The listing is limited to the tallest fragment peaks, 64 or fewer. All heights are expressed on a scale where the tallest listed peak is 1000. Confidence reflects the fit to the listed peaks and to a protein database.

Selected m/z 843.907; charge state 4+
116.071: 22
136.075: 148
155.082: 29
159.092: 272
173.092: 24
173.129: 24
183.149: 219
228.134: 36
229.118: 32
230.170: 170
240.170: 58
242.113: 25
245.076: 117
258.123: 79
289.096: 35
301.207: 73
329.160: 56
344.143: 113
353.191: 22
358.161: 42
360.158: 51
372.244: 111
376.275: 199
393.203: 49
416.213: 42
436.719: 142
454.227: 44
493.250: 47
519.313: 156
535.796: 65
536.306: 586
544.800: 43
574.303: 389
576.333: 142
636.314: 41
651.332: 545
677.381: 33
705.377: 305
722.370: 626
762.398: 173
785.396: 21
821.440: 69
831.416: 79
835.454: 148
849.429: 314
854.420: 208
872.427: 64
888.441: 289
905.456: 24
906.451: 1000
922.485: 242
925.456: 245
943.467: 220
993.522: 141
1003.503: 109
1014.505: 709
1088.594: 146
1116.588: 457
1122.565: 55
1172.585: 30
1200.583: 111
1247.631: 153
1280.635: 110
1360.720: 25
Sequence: (+229.16)-AAFGQ(+0.98)GSGPIMLDEVQC(+57.02)TGTEASLADC(+57.02)K(+229.16) (0.99)
PTMs: a TMT 6/10/11-plex tag on the N-terminus, deamidation on Q5, carbamidomethylation on C17, carbamidomethylation on C27 and a TMT 6/10/11-plex tag on K28 | Molecular formula: C136[13C]8H232N34[15N]2O50S3 | Calculated mass: 3371.6089 Da | Intensity explained: 67% | Organism: Homo sapiens | Residues the ladder does not order: D13-T18, G19-T20
Interpreted peaks: {"internal-GP": 155.082, "internal-VQ": 228.134, "internal-LD": 229.118, "tag ion": 230.170, "internal-SGP": 242.113, "internal-DE": 245.076, "internal-QC(+57.02)": 289.096, "b1+": 301.207, "internal-DEV": 344.143, "internal-LDE": 358.161, "internal-MLD": 360.158, "b2+": 372.244, "y1+": 376.275, "b3+": 519.313, "y2+": 536.306, "b4+": 576.333, "y3+": 651.332, "a5+": 677.381, "b5+": 705.377, "y4+": 722.370, "b6+": 762.398, "a7+": 821.440, "b7-H2O+": 831.416, "y5+": 835.454, "b7+": 849.429, "b8-H2O+": 888.441, "y6-NH3+": 905.456, "b8+": 906.451, "y6+": 922.485, "y7+": 993.522, "b9+": 1003.503, "a10+": 1088.594, "b10+": 1116.588, "y8+": 1122.565, "b11+": 1247.631, "y10+": 1280.635, "b12+": 1360.720}

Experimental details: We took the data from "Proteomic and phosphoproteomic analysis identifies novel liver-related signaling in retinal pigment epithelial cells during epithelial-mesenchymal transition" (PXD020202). organism=Homo sapiens. Sample conditions: strain: hiPSC-derived retinal pigment epithelium (from IMR-90 fibroblast iPSCs); material: cells. Digestion: trypsin. Instrument = Q Exactive. Fragments with a clear isotope pattern were recalculated as singly charged ions.